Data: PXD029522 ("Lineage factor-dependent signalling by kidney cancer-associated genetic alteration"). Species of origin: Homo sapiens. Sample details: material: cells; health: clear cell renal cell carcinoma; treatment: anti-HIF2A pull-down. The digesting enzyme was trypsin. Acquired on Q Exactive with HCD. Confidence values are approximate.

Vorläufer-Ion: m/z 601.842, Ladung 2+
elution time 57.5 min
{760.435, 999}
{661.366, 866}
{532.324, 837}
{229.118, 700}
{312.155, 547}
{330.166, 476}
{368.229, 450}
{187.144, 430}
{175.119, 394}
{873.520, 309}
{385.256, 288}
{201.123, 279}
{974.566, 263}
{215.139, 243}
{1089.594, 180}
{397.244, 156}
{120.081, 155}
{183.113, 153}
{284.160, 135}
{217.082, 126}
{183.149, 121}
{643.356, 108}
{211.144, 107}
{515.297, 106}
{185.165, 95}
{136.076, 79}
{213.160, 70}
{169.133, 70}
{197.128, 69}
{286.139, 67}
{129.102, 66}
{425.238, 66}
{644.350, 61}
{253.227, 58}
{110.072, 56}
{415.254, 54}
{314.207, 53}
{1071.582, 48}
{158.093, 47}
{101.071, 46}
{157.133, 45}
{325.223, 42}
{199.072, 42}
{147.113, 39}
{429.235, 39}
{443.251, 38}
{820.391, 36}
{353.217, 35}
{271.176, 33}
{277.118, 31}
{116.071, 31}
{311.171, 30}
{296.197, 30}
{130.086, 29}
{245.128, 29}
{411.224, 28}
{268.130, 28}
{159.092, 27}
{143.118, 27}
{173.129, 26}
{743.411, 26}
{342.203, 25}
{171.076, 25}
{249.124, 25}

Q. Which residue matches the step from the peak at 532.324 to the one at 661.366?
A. The observed gap, 129.042, agrees with the residue mass of glutamate (E), 129.043.

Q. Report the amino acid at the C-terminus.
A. Arginine, written R.

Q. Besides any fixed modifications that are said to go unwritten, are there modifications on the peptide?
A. Nope.

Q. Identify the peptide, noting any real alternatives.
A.
* LDTLVEFPIR | confident, 99%

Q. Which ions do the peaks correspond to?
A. 175.119 [y1], 385.256 [y3], 532.324 [y4], 661.366 [y5], 760.435 [y6], 873.520 [y7], 974.566 [y8], 1089.594 [y9], 229.118 [b2], 330.166 [b3], 443.251 [b4], 158.093 [y1-NH3], 271.176 [y2-NH3], 368.229 [y3-NH3], 515.297 [y4-NH3], 643.356 [y5-H2O], 743.411 [y6-NH3], 1071.582 [y9-H2O], 312.155 [b3-H2O], 425.238 [b4-H2O], 201.123 [a2], 415.254 [a4], 183.149 [PI-CO internal], 185.165 [LV-CO internal], 187.144 [TL-CO internal], 197.128 [TL-H2O internal], 199.072 [DT-H2O internal], 211.144 [PI internal], 213.160 [LV internal], 215.139 [TL internal], 217.082 [DT internal], 245.128 [FP internal], 249.124 [EF-CO internal], 277.118 [EF internal], 296.197 [TLV-H2O internal], 314.207 [TLV internal], 342.203 [LVE internal], 429.235 [DTLV internal], 120.081 [immonium F]

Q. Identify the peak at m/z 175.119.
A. m/z 175.119 corresponds to y1, i.e. the last residue (R), charge 1+.

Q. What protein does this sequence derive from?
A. Ubiquitin carboxyl-terminal hydrolase 11 (USP11, P51784), residues 841 to 850.

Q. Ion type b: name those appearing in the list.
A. b2, b3 and b4.